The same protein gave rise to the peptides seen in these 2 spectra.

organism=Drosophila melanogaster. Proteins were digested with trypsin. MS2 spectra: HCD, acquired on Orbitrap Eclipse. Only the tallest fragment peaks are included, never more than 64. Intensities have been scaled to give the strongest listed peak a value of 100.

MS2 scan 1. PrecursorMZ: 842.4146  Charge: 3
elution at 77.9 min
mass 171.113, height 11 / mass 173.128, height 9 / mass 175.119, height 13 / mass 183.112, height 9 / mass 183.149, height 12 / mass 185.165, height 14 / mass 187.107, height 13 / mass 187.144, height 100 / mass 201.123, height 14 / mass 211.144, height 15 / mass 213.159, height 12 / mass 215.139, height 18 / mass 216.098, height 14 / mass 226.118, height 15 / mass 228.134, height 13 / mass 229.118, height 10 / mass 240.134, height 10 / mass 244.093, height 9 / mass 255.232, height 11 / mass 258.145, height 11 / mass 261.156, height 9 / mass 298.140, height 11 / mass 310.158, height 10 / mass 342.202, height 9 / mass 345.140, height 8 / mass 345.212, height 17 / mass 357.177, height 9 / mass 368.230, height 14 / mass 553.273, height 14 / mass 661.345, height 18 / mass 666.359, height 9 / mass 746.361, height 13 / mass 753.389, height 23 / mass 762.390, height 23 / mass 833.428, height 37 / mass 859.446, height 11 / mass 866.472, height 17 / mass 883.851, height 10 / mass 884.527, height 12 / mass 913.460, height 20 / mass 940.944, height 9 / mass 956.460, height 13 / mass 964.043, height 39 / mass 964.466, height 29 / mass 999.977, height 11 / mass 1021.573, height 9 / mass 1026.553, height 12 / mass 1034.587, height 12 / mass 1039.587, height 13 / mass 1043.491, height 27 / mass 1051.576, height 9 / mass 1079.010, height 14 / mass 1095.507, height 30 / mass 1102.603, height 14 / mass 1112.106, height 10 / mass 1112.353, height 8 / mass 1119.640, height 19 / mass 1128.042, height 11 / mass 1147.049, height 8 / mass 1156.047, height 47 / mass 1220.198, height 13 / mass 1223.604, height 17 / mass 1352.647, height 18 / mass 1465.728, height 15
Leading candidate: TIGPASSSVEMLEKMMATGMNIAR
Assignment confidence: 99%
Labelled peaks:
a2	187.144
y22²⁺	1156.047
y8	833.428
y10	1095.507
y9	964.466
y19²⁺	1043.491
y7	762.390
b2	215.139
y6	661.345
y12	1352.647
y11	1223.604
GPA internal	226.118
y13	1465.728
y20²⁺	1079.010
VE-CO internal	201.123
y17²⁺	956.460
y1	175.119
NI internal	228.134
SV internal	187.107
y18²⁺	999.977
EK internal	258.145
IG internal	171.113
EK-H2O internal	240.134
VE internal	229.118
y22-H2O²⁺	1147.049

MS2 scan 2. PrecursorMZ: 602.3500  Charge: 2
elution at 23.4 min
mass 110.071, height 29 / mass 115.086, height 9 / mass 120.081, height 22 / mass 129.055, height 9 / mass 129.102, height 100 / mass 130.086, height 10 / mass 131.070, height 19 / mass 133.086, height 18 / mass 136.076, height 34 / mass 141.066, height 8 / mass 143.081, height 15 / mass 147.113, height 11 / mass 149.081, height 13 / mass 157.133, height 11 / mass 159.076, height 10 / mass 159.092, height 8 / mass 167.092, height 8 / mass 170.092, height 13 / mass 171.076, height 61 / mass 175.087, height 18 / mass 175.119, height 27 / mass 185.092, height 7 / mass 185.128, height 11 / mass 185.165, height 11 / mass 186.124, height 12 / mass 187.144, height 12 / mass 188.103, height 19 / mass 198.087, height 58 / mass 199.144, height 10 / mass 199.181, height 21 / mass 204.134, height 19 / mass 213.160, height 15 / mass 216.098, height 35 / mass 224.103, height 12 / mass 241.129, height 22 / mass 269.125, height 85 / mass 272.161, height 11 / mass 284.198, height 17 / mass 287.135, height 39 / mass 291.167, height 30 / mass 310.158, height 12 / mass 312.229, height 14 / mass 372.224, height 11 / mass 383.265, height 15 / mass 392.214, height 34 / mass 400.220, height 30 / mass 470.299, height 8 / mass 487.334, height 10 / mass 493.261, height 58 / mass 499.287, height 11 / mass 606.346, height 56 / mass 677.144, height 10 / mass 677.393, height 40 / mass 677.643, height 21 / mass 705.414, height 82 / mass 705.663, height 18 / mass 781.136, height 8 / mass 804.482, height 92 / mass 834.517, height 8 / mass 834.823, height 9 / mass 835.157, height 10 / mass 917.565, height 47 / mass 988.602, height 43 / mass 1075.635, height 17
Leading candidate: [Carbamidomethyl]-ASAIVVITTSGK
Assignment confidence: 85%
Labelled peaks:
y1-H2O	129.102
y8	804.482
b3-H2O	269.125
y7	705.414
y5	493.261
b2-H2O	198.087
y6	606.346
y9	917.565
y10	988.602
b3	287.135
b2	216.098
y4	392.214
b4	400.220
y3	291.167
a2	188.103
y2	204.134
y11	1075.635
AIV internal	284.198
AIVV internal	383.265
IV internal	213.160
IVV internal	312.229
y2-H2O	186.124
b5	499.287
AI internal	185.128
a4	372.224
SAI internal	272.161
y1	147.113
IV-CO internal	185.165
AI-CO internal	157.133
SA internal	159.076
VV internal	199.144
y1-NH3	130.086
SA-H2O internal	141.066

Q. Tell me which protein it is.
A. Pyruvate kinase (Pyk, O62619).

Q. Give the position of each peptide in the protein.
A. TIGPASSSVEMLEKMMATGMNIAR (53-76), ASAIVVITTSGK (427-438).

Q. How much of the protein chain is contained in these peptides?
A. Coverage: 36 of 533 residues, 7%.